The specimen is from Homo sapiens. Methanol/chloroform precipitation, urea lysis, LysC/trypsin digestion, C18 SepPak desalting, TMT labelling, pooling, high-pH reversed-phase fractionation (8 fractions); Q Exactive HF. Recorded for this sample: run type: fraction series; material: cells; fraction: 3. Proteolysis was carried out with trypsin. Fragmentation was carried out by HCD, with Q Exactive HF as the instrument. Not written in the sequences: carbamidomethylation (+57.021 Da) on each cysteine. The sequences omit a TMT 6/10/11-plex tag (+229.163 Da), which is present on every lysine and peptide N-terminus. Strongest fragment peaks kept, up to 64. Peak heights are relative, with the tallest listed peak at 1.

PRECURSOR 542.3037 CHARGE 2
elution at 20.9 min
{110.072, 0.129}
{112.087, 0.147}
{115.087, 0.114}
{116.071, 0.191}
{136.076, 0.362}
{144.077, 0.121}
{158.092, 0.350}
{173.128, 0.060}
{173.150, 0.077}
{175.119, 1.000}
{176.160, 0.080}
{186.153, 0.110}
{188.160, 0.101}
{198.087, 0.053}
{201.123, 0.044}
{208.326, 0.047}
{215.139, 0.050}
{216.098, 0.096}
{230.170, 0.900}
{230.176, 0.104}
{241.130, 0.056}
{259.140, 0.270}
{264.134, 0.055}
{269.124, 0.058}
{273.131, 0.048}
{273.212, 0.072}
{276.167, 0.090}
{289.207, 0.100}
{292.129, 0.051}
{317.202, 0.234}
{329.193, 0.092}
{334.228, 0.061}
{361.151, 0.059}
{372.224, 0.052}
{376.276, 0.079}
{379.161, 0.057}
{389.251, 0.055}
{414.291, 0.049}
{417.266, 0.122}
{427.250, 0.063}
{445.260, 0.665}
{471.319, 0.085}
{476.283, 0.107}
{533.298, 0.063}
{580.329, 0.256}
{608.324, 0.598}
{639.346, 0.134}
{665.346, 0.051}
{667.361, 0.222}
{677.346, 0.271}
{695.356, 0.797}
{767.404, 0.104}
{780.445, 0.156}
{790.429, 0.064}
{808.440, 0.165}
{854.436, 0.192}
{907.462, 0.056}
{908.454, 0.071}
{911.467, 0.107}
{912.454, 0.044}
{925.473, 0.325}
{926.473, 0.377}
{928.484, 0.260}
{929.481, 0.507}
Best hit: SQYSLTR
How sure: firm
Calculated monoisotopic mass: 1082.5923 Da; Precursor error: +0.5 ppm; Share of listed intensity explained: 67%; Bonds covered: 6 of 6; From protein: Ubiquitin-conjugating enzyme E2 Q1 (UBE2Q1, Q7Z7E8); Residues: 391-397
Fragment matches: 112.087 imm R-NH3 | 136.076 imm Y | 158.092 y1-NH3 | 173.128 int(SL-CO) | 175.119 y1 | 201.123 int(SL) | 215.139 int(LT) | 230.170 cleaved tag | 259.140 y2-NH3 | 264.134 int(QY-CO) | 276.167 y2 | 289.207 a1 | 292.129 int(QY) | 317.202 b1 | 361.151 int(QYS-H2O) | 372.224 y3-NH3 | 379.161 int(QYS) | 389.251 y3 | 417.266 a2 | 427.250 b2-H2O | 445.260 b2 | 476.283 y4 | 533.298 precursor-H2O 2+ | 580.329 a3 | 608.324 b3 | 639.346 y5 | 667.361 a4 | 677.346 b4-H2O | 695.356 b4 | 767.404 y6 | 780.445 a5 | 790.429 b5-H2O | 808.440 b5